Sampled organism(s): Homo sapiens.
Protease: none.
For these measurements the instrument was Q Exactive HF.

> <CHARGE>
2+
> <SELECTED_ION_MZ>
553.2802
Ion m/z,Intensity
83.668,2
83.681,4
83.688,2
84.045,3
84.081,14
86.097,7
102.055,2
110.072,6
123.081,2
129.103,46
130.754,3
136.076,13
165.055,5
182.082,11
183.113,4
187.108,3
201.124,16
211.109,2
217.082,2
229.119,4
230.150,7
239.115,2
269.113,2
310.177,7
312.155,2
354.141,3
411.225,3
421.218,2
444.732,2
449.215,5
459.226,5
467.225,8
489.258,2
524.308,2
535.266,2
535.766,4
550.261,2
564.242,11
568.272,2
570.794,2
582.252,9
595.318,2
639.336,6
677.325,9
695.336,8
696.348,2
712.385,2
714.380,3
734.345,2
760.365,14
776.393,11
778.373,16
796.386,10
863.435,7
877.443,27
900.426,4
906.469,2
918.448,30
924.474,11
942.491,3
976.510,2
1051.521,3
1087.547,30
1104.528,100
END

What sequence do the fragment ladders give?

The precursor appears at m/z 553.2802 with charge 2+; its neutral mass is 1104.546 Da.

y series read C-terminus first; origin at water plus a proton (19.018):
y1 182.082: +163.064 = Y
y2 310.177: +128.095 = K
y3 411.225: +101.048 = T
y4 524.308: +113.083 = L/I
y5 639.336: +115.028 = D
y6 776.393: +137.057 = H
y7 877.443: +101.050 = T
y8 976.510: +99.067 = V
Gap between the last y ion and the whole peptide (MH+): 129.04 = E

b series from the N-terminal end, starting value H+ (1.007):
b2 229.119: +228.112 = perhaps D + L/I, or E + V, or M + P (order unknown)
b4 467.225: +238.106 = perhaps H + T (order unknown)
b5 582.252: +115.027 = D
b6 695.336: +113.084 = L/I
b7 796.386: +101.050 = T
b8 924.474: +128.088 = K
Step from the last b ion to MH+ less water: 163.07 = Y

The peptide in the match is EVTHDITKY, at 1104.545 Da by calculation. Caveat: nothing in these steps tells L from I.

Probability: 99%
Fragment ions: immonium E-H2O = 84.045, immonium K-NH3 = 84.081, immonium L/I = 86.097, a1 = 102.055, immonium H = 110.072, immonium Y = 136.076, y1 = 182.082, a2 = 201.124, b2-H2O = 211.109, b2 = 229.119, y2 = 310.177, b3-H2O = 312.155, internal THD = 354.141, y3 = 411.225, b4-H2O = 449.215, b4 = 467.225, y4 = 524.308, b5-H2O = 564.242, b5 = 582.252, y5 = 639.336, b6-H2O = 677.325, b6 = 695.336, y6 = 776.393, b7-H2O = 778.373, b7 = 796.386, y7 = 877.443, b8-H2O = 906.469, b8 = 924.474, y8 = 976.510